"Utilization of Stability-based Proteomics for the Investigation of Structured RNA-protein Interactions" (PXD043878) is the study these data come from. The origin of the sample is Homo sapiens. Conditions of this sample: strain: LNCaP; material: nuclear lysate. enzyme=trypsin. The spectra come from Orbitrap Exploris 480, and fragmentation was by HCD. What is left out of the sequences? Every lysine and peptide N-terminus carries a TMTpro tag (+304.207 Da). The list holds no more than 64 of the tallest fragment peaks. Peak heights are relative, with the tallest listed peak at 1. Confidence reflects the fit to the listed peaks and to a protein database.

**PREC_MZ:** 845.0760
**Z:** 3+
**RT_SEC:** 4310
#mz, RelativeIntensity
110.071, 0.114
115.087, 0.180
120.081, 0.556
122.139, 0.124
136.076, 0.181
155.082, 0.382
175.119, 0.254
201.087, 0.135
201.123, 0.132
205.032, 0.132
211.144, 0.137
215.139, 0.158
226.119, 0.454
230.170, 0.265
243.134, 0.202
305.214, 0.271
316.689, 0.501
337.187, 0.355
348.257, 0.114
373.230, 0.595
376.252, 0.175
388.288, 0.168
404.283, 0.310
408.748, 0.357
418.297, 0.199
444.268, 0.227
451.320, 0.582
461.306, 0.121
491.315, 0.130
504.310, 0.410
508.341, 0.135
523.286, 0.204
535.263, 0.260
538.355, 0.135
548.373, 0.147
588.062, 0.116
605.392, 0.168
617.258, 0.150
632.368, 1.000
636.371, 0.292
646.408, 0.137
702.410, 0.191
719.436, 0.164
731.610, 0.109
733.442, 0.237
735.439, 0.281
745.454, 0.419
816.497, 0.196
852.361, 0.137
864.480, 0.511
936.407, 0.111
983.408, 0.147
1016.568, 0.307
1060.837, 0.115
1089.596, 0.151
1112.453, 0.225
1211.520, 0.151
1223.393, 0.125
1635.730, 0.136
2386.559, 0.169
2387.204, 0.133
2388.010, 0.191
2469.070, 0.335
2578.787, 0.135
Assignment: AQQLAAELEVEM(+15.99)MADMYNR, probability 0.35; AQQLAAELEVEMM(+15.99)ADMYNR, probability 0.30; AQQLAAELEVEMMADM(+15.99)YNR, probability 0.25
These differ only in where the modification sits.
Taxon: Homo sapiens; Neutral mass: 2532.206 Da
Peak annotations (best match):
mz,ion
175.119,y1
376.252,b1
504.310,b2
632.368,b3
745.454,b4
816.497,b5
1016.568,b7
983.408,y8-CH4SO
1112.453,y9-CH4SO
1211.520,y10-CH4SO
348.257,a1
136.076,Imm-Y
305.214,intact tag